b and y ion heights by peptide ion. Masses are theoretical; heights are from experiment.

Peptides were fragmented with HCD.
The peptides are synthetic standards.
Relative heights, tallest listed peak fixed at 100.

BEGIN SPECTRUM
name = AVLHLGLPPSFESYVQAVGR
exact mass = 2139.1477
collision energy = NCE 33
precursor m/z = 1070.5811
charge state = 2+
m/z	Height	assignment
171.113	7	b2
175.119	16	y1
232.140	4	y2
284.197	3	b3
421.256	44	b4
530.305	3	y5
534.340	17	b5
591.361	41	b6
704.445	14	b7
718.862	7	y13²⁺
879.468	8	y8
1242.611	5	y11
1339.664	8	y12
1436.717	100	y13
1606.822	26	y15
1719.906	11	y16
END SPECTRUM

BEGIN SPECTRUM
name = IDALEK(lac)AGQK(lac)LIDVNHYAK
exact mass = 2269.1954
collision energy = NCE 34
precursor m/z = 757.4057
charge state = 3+
m/z	Height	assignment
147.113	23	y1
218.150	13	y2
229.118	100	b2
300.155	42	b3
381.213	9	y3
518.272	16	y4
632.315	16	y5
729.391	6	y12²⁺
731.383	17	y6
764.910	4	y13²⁺
846.410	34	y7
864.968	5	y14²⁺
959.495	30	y8
1072.579	25	y9
1272.695	9	y10
1457.775	19	y12
1528.812	9	y13
END SPECTRUM

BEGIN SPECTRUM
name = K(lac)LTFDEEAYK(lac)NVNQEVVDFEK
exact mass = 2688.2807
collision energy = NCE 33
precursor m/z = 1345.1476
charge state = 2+
m/z	Height	assignment
147.113	25	y1
276.155	25	y2
314.207	67	b2
415.255	100	b3
423.224	48	y3
538.251	72	y4
637.319	80	y5
1107.532	30	y9
1320.643	68	y11
END SPECTRUM

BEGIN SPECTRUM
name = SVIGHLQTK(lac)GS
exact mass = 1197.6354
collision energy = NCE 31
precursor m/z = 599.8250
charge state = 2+
m/z	Height	assignment
106.050	54	y1
163.071	100	y2
187.108	83	b2
300.192	4	b3
357.213	2	b4
363.187	32	y3
368.211	1	b7²⁺
418.735	1	b8²⁺
464.235	14	y4
494.272	40	b5
506.775	1	y9²⁺
518.793	4	b9²⁺
547.304	2	b10²⁺
592.294	8	y5
607.356	49	b6
705.378	4	y6
735.415	55	b7
836.462	62	b8
842.437	3	y7
899.458	14	y8
1012.542	24	y9
1036.579	20	b9
1093.600	5	b10
1111.611	1	y10
END SPECTRUM